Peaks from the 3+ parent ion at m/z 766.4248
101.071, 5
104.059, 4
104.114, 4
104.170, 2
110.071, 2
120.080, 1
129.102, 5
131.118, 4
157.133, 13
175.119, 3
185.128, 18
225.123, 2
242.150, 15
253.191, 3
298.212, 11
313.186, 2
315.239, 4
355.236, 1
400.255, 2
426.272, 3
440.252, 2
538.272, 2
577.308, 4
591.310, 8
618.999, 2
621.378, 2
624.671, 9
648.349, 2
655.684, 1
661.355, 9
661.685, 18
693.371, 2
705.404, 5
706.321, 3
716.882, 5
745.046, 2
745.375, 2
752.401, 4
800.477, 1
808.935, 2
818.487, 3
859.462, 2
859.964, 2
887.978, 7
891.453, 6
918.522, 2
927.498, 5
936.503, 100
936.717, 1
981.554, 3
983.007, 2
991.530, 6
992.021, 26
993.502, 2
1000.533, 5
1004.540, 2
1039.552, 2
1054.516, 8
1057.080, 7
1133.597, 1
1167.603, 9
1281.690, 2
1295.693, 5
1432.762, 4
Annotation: 175.119 is y1, 591.310 is y5, 891.453 is y8, 1054.516 is y9, 1167.603 is y10, 1295.693 is y11, 648.349 is y11++, 1432.762 is y12, 716.882 is y12++, 752.401 is y13++, 808.935 is y14++, 859.462 is y15++, 887.978 is y16++, 936.503 is y17++, 1000.533 is y18++, 1057.080 is y19++, 185.128 is b2, 298.212 is b3, 426.272 is b4, 927.498 is y17-H2O++, 991.530 is y18-H2O++, 992.021 is y18-NH3++, 157.133 is a2, 242.150 is int. IQ, 355.236 is int. LIQ, 440.252 is int. PGTLA, 577.308 is int. PGTLAH, 101.071 is immonium Q, 110.071 is immonium H, 859.964 is y15++ isotope
Proposed sequence: ALIQPGTLAHKLYGKDSVTER
Probability correct: 0.99
Formula: C102H169N29O31 | Intensity explained: 73% | Bond coverage: 14 of 20 | Protein's organism: Akkermansia muciniphila | Order not shown by the fragments: A1-L2, G14-D16, S17-E20

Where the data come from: The sample originates from Akkermansia muciniphila ATCC BAA-835. Conditions of this sample: strain: MucT (ATCC BAA-835); material: cells; medium: basal medium; treatment: vehicle control; time: 21 h. Proteolysis was carried out with trypsin. The instrument in this experiment was Orbitrap Exploris 480; ions were fragmented by HCD.